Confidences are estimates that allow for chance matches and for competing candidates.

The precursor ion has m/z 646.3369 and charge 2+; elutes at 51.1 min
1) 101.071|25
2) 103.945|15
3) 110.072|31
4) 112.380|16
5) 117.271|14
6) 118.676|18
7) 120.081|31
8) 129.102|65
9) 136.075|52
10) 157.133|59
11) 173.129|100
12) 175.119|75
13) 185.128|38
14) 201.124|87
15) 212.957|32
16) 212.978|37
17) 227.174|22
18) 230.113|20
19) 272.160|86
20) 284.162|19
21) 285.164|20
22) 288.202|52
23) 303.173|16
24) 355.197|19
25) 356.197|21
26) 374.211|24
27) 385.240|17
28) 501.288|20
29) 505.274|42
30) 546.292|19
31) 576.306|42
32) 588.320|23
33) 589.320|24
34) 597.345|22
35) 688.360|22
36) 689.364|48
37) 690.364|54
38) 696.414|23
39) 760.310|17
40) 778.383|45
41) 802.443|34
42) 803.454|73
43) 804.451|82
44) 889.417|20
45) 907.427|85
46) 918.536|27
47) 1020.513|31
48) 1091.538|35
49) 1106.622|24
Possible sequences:
#1 SLALEW[Oxidation]ASSGVR (0.90)
Modified residues: oxidation on W6 | Formula: C56H90N16O19 | Calculated mass: 1290.6568 Da | Explained intensity: 37% | Bonds covered: 7 of 11 | Protein's organism: Bos taurus | Order taken from the database: S1-L2, S8-V11
Fragment matches:
- 173.13: a2
- 201.12: b2
- 272.16: b3
- 907.43: y8
- 175.12: y1
- 778.38: y7
- 576.31: y6
- 505.27: y5
- 1091.54: y10
- 1020.51: y9
- 889.42: y8-H2O
- 385.24: b4

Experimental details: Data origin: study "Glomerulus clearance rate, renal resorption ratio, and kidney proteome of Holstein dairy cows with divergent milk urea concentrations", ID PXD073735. Taxonomy: Bos taurus. Sample conditions: strain: German Holstein; material: kidney cortex and medulla; medium: total mixed ration, 15% crude protein. Cleaved with trypsin. Spectra were acquired on Q Exactive HF.